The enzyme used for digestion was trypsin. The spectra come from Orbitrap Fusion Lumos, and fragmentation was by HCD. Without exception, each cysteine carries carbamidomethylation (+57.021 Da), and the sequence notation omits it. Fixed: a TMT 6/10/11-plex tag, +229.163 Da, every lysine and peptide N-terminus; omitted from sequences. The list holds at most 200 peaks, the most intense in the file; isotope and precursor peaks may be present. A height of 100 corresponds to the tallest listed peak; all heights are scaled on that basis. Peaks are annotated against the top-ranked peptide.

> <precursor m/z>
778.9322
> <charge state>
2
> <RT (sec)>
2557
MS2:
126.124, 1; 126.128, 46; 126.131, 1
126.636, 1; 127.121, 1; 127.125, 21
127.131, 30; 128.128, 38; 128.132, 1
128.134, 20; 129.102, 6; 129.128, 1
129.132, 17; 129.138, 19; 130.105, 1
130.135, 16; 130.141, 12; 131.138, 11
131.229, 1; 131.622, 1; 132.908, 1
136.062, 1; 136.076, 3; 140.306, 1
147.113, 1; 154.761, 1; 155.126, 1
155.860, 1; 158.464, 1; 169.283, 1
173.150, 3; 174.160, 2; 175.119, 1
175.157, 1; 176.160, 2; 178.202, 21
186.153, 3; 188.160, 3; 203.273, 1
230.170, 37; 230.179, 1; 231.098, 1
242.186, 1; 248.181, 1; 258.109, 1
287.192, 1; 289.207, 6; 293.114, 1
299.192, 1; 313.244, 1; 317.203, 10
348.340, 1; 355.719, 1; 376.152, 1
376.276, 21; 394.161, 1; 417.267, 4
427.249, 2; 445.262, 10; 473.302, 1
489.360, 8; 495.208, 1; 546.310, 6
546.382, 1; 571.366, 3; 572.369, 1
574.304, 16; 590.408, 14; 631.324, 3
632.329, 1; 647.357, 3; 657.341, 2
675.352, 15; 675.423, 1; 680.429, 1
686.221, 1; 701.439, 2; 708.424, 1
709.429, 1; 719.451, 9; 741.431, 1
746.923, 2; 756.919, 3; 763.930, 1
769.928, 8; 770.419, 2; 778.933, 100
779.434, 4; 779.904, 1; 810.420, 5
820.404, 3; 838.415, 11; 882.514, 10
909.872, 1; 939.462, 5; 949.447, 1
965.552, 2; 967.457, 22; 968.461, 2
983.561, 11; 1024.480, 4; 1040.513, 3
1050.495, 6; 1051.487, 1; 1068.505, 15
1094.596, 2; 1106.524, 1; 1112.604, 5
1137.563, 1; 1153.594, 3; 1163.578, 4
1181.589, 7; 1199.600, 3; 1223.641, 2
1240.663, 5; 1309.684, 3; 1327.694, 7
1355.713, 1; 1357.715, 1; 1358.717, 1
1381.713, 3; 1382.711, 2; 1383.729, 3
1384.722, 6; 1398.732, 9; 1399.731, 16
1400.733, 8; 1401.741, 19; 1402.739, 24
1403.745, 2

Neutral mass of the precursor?
The calculation (m/z − 1.00728) × 2 returns 1555.850 Da.

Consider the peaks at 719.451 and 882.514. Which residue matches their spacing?
A gap of 163.063 fits tyrosine (Y), residue mass 163.063.

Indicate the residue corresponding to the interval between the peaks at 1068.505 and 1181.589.
Spacing 113.084 -> leucine or isoleucine (L/I), residue mass 113.084.

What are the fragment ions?
mz,ion
376.276,y1
489.360,y2
590.408,y3
719.451,y4
882.514,y5
983.561,y6
1112.604,y7
1240.663,y8
317.203,b1
445.262,b2
574.304,b3
675.352,b4
838.415,b5
967.457,b6
1068.505,b7
1181.589,b8
701.439,y4-H2O
965.552,y6-H2O
1094.596,y7-H2O
1223.641,y8-NH3
427.249,b2-H2O
657.341,b4-H2O
820.404,b5-H2O
949.447,b6-H2O
1050.495,b7-H2O
1163.578,b8-H2O
289.207,a1
417.267,a2
546.310,a3
647.357,a4
810.420,a5
939.462,a6
1040.513,a7
1153.594,a8
769.928,precursor-H2O^2
770.419,precursor-NH3^2
778.933,precursor^2
231.098,int(ET)
258.109,int(QE)
293.114,int(YE)
376.152,int(ETY-H2O)
394.161,int(ETY)
495.208,int(TYET)
136.076,immonium Y
230.170,tag ion
126.124,reporter
126.128,reporter
126.131,reporter
127.121,reporter
127.125,reporter
127.131,reporter
128.128,reporter
128.132,reporter
128.134,reporter
129.128,reporter
129.132,reporter
129.138,reporter
130.135,reporter
130.141,reporter
131.138,reporter
779.434,precursor^2 13C
968.461,b6 13C

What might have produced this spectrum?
{"SQETYETLK": 0.99}

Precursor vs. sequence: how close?
m/z (calc) = 778.9322; error = -0.1 ppm.

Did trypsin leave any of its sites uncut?
Zero.